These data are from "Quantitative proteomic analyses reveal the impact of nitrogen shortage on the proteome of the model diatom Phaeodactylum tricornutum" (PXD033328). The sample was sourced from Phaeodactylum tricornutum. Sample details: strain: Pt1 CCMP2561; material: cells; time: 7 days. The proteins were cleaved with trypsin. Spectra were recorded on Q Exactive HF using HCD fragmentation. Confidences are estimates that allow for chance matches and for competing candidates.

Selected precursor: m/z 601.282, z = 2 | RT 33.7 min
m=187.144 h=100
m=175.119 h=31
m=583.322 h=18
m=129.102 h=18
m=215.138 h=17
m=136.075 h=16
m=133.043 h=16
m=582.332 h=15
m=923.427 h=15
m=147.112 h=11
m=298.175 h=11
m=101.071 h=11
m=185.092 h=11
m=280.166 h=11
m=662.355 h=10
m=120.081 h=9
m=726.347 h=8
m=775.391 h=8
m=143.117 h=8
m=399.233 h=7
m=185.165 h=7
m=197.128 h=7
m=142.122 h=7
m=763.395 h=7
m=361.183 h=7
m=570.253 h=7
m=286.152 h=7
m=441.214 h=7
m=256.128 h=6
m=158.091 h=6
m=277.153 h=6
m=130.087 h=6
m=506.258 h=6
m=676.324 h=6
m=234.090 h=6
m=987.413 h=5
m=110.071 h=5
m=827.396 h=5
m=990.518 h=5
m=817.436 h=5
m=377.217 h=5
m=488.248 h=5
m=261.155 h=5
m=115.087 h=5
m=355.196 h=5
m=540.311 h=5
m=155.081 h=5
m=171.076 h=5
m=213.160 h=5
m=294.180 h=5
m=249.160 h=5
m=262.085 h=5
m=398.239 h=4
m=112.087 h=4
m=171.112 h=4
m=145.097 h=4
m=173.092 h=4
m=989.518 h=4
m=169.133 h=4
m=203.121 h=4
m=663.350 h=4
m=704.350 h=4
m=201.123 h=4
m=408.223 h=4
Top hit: TIC[+57.0215]TGVEM[+15.9949]FK (prob. 0.99)
Modified residues: carbamidomethylation on C3 and oxidation on M8
Formula: C51H84N12O17S2
Share of listed intensity explained: 44%
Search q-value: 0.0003
Observed mass: 1200.549 Da
Assignments: {"120.081": "Imm-F", "129.102": "y1-H2O", "130.087": "y1-NH3", "133.043": "Imm-C(cam)", "147.112": "y1", "187.144": "a2", "197.128": "b2-H2O", "215.138": "b2", "277.153": "y2-NH3", "294.180": "y2", "377.217": "y3-CH4SO", "441.214": "y3", "506.258": "y4-CH4SO", "570.253": "y4", "726.347": "y6", "763.395": "y7-CH4SO", "827.396": "y7", "923.427": "y8-CH4SO"}